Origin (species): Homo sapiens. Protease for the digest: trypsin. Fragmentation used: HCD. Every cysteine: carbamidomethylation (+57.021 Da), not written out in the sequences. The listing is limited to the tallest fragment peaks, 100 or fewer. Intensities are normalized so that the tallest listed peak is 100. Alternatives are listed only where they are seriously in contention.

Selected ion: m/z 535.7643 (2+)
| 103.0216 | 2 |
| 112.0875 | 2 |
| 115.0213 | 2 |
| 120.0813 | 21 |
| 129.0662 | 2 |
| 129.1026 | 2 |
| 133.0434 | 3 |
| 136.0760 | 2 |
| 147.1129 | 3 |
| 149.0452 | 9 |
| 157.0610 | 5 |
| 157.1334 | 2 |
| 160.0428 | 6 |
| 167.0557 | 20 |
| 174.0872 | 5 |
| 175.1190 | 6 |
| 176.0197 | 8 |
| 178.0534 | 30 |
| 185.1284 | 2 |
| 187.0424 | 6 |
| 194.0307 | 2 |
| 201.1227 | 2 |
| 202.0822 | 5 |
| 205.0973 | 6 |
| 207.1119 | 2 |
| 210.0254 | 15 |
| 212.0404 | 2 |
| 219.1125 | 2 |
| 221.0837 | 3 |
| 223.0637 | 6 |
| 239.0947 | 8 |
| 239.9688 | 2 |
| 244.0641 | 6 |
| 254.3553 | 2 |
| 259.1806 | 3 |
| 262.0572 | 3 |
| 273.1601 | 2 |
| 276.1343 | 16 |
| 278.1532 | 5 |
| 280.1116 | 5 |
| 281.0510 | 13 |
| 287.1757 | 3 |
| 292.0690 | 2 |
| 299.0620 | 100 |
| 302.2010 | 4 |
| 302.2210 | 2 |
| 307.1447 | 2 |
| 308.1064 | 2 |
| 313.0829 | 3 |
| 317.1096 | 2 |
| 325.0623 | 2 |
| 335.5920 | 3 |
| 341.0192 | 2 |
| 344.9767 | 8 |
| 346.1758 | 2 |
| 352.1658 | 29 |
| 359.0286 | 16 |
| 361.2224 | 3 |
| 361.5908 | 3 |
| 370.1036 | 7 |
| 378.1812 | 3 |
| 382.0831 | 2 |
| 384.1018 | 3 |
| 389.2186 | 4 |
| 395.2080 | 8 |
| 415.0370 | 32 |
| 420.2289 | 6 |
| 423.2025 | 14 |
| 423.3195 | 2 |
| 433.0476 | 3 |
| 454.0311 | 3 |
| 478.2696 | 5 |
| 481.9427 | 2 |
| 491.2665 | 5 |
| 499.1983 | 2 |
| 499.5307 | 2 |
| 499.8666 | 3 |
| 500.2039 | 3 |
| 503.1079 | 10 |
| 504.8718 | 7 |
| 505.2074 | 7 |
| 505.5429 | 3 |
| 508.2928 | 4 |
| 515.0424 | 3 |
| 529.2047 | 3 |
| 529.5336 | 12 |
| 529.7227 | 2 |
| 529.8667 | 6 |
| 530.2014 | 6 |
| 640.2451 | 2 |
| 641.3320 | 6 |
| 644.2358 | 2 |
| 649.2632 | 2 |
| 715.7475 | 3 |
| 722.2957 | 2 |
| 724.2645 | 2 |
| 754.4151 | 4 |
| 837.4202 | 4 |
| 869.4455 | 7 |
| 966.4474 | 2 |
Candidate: NSDLYSIMK
Reliability: 90%
Formula: C46H75N11O16S; Mass error: +2.5 ppm; Neutral mass: 1069.514 Da
Fragment assignments:
129.10	y1-H2O
136.08	Y immonium
147.11	y1
174.09	a2
202.08	b2
278.15	y2
317.11	b3
478.27	y4
641.33	y5
754.42	y6
869.45	y7